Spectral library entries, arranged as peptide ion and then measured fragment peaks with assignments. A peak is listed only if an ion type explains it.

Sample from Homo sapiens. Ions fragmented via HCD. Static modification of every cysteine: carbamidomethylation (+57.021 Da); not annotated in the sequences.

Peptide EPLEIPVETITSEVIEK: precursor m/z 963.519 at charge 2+
147.112	1	y1
169.134	3	internal PV-28
183.148	2	internal PL-28
197.128	5	internal PV
199.107	2	a2
209.092	2	b2-18
211.143	4	internal PL
215.138	4	internal TI
243.133	40	internal LE
258.143	1	y2-18
276.154	1	y2
310.211	2	internal IPV
322.175	6	b3-18
326.170	6	internal PVE
340.186	11	b3
356.218	7	internal LEI
389.240	1	y3
427.214	2	internal PVET
451.217	45	b4-18
453.270	7	internal PLEI
469.227	23	b4
488.309	1	y4
540.299	2	internal PVETI
554.319	8	a5
564.302	8	b5-18
582.311	20	b5
617.340	1	y5
672.862	8	y12^2
704.382	4	y6
805.425	7	y7
918.507	1	y8
1019.548	9	y9
1148.605	9	y10
1247.658	4	y11
1326.707	2	y12-18
1344.722	100	y12
1457.791	5	y13
1458.802	6	y13 isotope
Conf.: 99%

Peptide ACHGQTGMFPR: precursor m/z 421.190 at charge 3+
110.071	40	imm H
120.081	51	imm F
136.589	4	y2^2
158.092	4	y1-17
159.076	4	internal TG
175.119	58	y1
210.124	10	y3^2
255.144	29	y2-17
272.171	77	y2
298.098	4	internal CH
341.139	4	a3
369.133	10	b3
398.159	5	a4
402.214	5	y3-17
408.141	5	b4-18
419.240	100	y3
426.156	19	b4
550.281	66	y4
554.212	16	b5
607.301	51	y5
694.272	12	b7-18
708.350	11	y6
712.280	25	b7
893.427	9	y8
Conf.: 99%